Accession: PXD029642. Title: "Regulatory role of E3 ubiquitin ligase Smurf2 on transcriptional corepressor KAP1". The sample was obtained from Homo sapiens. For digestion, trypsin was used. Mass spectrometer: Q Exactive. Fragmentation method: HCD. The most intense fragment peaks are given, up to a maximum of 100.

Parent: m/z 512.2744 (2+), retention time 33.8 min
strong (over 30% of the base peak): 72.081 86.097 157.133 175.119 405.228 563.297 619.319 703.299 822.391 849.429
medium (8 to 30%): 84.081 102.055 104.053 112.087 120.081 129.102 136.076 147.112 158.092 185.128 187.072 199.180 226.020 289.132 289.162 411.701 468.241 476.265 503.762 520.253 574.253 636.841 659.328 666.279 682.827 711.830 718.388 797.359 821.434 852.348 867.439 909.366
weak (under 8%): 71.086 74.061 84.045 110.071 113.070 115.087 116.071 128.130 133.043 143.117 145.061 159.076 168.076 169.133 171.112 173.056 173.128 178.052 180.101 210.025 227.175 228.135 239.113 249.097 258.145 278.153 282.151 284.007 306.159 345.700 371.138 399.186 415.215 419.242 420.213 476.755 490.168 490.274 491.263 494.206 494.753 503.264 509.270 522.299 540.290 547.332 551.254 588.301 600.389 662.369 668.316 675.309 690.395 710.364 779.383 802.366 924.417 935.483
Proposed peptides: {"ALYRDVMR": 0.98}
Modified residues: none
Chemical formula: C44H74N14O12S
Calculated mass: 1022.5331 Da
Explained intensity: 58%
Backbone bonds with an ion: 6 of 7
Order taken from the database: Y3-R4
Fragment annotation: imm V (72.081), imm L/I (86.097), imm M (104.053), imm R-17 (112.087), imm Y (136.076), a2 (157.133), y1-17 (158.092), y1 (175.119), b2 (185.128), y2-17 (289.132), y2 (306.159), y3 (405.228), y6-17^2 (411.701), y6^2 (420.213), y7-17^2 (468.241), y7^2 (476.755), prec-18^2 (503.264), prec-17^2 (503.762), y4 (520.253), b5 (619.319), y5-17 (659.328), a6 (690.395), b6 (718.388), a7 (821.434), y6-17 (822.391), b7 (849.429), y7-17 (935.483)